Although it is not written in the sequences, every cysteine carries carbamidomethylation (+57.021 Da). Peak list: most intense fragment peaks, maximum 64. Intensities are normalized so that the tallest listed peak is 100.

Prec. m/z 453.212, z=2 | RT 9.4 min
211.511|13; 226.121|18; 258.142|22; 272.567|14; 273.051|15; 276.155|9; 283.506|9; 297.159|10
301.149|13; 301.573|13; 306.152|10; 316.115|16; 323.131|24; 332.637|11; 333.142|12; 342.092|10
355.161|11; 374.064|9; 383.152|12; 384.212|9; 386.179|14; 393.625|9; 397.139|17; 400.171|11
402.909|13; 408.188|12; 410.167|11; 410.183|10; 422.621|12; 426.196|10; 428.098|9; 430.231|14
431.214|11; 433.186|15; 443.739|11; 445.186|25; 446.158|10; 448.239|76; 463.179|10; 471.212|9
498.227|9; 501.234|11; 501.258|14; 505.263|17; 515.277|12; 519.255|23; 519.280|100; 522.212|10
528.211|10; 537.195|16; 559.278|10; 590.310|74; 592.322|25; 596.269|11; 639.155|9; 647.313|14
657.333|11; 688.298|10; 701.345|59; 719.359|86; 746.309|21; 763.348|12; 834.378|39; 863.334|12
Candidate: ADEAATAEK
Probability correct: 99%
Share of listed intensity explained: 44%
Protein's organism: Caulobacter vibrioides
Residues the ladder does not order: T6-A7, E8-K9
Interpreted peaks: y5 = 519.280, y7 = 719.359, y4 = 448.239, y6 = 590.310, y7-H2O = 701.345, y8 = 834.378, y2-H2O = 258.142, b3 = 316.115, y4-H2O = 430.231, y5-H2O = 501.258, y4-NH3 = 431.214, y2 = 276.155

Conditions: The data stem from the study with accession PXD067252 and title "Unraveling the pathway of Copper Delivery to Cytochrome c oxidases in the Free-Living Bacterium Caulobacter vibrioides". Species of origin: Caulobacter vibrioides NA1000. The sample: strain: NA1000; material: whole cells. Protease used: trypsin. Run on timsTOF Pro.